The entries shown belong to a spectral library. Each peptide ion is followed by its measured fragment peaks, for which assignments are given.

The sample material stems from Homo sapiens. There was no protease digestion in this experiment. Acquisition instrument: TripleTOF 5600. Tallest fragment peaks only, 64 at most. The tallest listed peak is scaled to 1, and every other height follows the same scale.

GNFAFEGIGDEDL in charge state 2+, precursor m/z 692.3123
120.081|0.511 Imm-F
171.092|0.233
187.100|0.458
201.127|0.414
219.117|0.267
227.085|0.336
245.075|0.302
245.118|0.274
249.131|0.419
254.148|0.303
257.189|0.243
263.185|0.244
274.117|0.306
284.090|0.426
301.152|0.248
319.140|1.000 b(3)
324.070|0.221
334.142|0.252 internal-FEG
339.163|0.299
343.136|0.758
345.158|0.696
355.153|0.254
359.149|0.235
362.191|0.510
373.152|0.256 b(4)-NH3
390.180|0.323 b(4)
399.118|0.259
403.169|0.246
417.127|0.392 internal-GDED
430.177|0.252
435.187|0.244
450.204|0.248
457.234|0.332
472.196|0.334
477.201|0.402
487.153|0.337
492.224|0.337
493.271|0.405
537.249|0.267 b(5)
548.213|0.269 y(5)
553.236|0.526
563.275|0.278
573.267|0.462
587.291|0.351
603.206|0.424
621.273|0.427
667.264|0.217
706.291|0.221 b(7)-NH3
718.328|0.592 y(7)
720.337|0.222
723.327|0.296 b(7)
734.370|0.298
803.376|0.229
815.396|0.230
819.387|0.691 b(8)-NH3
836.399|0.309 b(8)
845.330|0.233
847.351|0.543 y(8)
857.349|0.234
863.351|0.224
994.461|0.327 y(9)
1252.555|0.268 b(12)
1363.624|0.277
1858.827|0.693
Chance of being right: 99%

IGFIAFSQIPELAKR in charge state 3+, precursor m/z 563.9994
120.081|0.275 Imm-F
175.117|0.050 y(1)
191.115|0.056
201.132|0.050
227.100|0.048 internal-PE
257.199|0.070
261.159|0.077 internal-FI
267.113|0.040
273.152|0.044
286.189|0.040 y(2)-NH3
312.192|0.064
318.180|0.249 b(3)
357.221|0.107 y(6)^2+
363.171|0.054 internal-FSQ
369.208|0.040
375.228|0.039
389.218|0.090 internal-GFIA
393.248|0.055
403.271|0.054 a(4)
431.244|0.087
431.266|0.045 b(4)
487.339|0.095 y(4)
487.357|0.056
502.285|0.056
502.305|0.056 b(5)
521.299|0.056 y(9)^2+
616.396|0.041 y(5)
630.367|0.344 y(11)^2+
630.878|0.049 y(11)^2+ M+1
679.386|0.078
689.301|0.039
696.404|0.039 y(6)-NH3
713.394|0.099
713.438|1.000 y(6)
713.460|0.354
737.445|0.040
760.433|0.050 y(13)^2+
760.448|0.050
788.952|0.320 y(14)^2+
826.509|0.114 y(7)
826.525|0.062
826.540|0.092
900.484|0.042
954.572|0.074 y(8)
954.614|0.043
1015.580|0.066
1041.573|0.076
1041.601|0.154 y(9)
1041.632|0.120
1041.652|0.054
1126.674|0.108
1188.673|0.216 y(10)
1241.744|0.055 y(11)-H2O
1259.678|0.069
1259.724|0.058 y(11)
1372.858|0.047
1459.923|0.048
1576.954|0.113
1576.984|0.046
1688.664|0.076
1689.321|0.062
2120.126|0.065
2138.458|0.052
2688.954|0.047
Chance of being right: 99%